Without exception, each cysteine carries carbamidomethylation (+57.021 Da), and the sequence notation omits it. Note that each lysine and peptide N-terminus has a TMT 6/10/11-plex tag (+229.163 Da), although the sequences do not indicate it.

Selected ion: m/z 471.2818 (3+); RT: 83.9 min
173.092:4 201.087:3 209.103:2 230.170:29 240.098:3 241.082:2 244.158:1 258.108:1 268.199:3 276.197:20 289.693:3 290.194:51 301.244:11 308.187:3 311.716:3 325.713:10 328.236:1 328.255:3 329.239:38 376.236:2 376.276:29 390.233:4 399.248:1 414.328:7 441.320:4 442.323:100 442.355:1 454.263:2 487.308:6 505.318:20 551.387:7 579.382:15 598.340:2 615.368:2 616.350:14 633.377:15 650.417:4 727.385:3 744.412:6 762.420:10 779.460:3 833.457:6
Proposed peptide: VLHAEQEK
Reliability: confident, 99%
PTMs: only the fixed ones; Molecular formula: C57[13C]8H108N14[15N]2O18; Calculated mass: 1410.8237 Da; Share of listed intensity explained: 89%; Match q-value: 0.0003; Protein match: FK506-binding protein 15 (FKBP15, Q5T1M5); Residues: 631-638; Species: Homo sapiens; Neutral mass: 1410.824 Da; Residues whose order the peaks leave open: none
Fragment annotation: 173.092 int. AE-CO | 201.087 int. AE | 209.103 int. HA | 230.170 cleaved tag | 240.098 int. EQ-H2O | 244.158 y2-H2O^2 | 258.108 int. EQ | 290.194 b3^2 | 301.244 a1 | 308.187 y3-H2O^2 | 325.713 b4^2 | 329.239 b1 | 376.276 y1 | 390.233 b5^2 | 414.328 a2 | 442.323 b2 | 454.263 b6^2 | 487.308 y2-H2O | 505.318 y2 | 551.387 a3 | 579.382 b3 | 615.368 y3-H2O | 616.350 y3-NH3 | 633.377 y3 | 650.417 b4 | 744.412 y4-H2O | 762.420 y4 | 779.460 b5 | 833.457 y5

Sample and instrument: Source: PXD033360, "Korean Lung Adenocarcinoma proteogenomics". In terms of species, the sample is from Homo sapiens. Recorded for this sample: material: lung tissue; clinical group: never-smoker lung adenocarcinoma without EGFR or ALK alteration; extract: tryptic peptides, high-pH reversed-phase fraction, global proteome; fraction: 10. The proteins were cleaved with trypsin. Acquisition details: instrument Q Exactive, fragmentation HCD.